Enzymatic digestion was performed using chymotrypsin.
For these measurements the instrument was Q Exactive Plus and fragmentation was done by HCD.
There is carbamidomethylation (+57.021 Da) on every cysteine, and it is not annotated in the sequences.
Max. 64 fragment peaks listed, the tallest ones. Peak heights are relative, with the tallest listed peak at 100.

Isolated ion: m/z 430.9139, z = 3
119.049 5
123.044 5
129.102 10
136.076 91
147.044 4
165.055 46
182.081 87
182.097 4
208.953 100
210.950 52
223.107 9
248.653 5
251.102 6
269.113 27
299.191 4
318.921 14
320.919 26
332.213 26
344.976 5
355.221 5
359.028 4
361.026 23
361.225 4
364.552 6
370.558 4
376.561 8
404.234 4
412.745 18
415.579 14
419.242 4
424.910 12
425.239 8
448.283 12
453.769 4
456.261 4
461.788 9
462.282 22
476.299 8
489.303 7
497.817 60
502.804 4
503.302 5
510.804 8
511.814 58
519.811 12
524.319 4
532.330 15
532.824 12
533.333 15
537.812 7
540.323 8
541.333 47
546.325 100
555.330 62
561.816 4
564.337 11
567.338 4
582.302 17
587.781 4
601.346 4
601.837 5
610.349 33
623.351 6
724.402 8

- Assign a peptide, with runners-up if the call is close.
  - APRNKTRVVSY - 99%

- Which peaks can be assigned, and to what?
    546.325 b10-H2O^2+
  136.076 immonium Y
  182.081 y1
  555.330 b10^2+
  511.814 b9^2+
  610.349 y10^2+
  269.113 y2
  462.282 b8^2+
  412.745 b7^2+
  424.910 parent-H2O^3+
  724.402 y6
  425.239 parent-NH3^3+
  623.351 y5
  251.102 y2-H2O
  503.302 b9-NH3^2+
  601.837 y10-NH3^2+
  502.804 b9-H2O^2+
  567.338 b5
  601.346 y10-H2O^2+
  561.816 y9^2+
  404.234 b7-NH3^2+
  453.769 b8-NH3^2+